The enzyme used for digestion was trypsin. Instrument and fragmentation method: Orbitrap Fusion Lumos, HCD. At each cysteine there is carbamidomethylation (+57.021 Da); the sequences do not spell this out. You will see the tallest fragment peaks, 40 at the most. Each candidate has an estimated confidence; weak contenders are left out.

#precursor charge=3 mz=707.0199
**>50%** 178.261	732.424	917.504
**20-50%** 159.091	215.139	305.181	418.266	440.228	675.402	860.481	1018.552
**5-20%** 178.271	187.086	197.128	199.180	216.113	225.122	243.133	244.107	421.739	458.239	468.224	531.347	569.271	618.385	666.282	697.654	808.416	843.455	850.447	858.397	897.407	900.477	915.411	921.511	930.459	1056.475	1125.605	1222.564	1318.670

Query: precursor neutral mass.
2118.038 Da. Working: subtract the proton mass 1.00728 from the m/z, then multiply by 3.

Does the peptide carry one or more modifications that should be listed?
No.

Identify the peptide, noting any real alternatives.
EIGWTDVGGWTGQGGSILGTK
Conf.: secure

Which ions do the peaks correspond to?
732.42 y(8); 917.50 y(10); 159.09 imm(W); 215.14 a(2); 305.18 y(3); 1018.55 y(11); 418.27 y(4); 860.48 y(9); 675.40 y(7); 244.11 internal-GW; 900.48 y(10)-NH3; 843.46 y(9)-NH3; 243.13 b(2); 468.22 b(4)-H2O; 421.74 y(9)-H2O²⁺; 897.41 b(9)-H2O; 225.12 b(2)-H2O; 618.39 y(6); 216.11 internal-GW-CO; 915.41 b(9); 858.40 b(8); 1318.67 y(14); 531.35 y(5); 569.27 b(5)-H2O; 458.24 internal-IGWT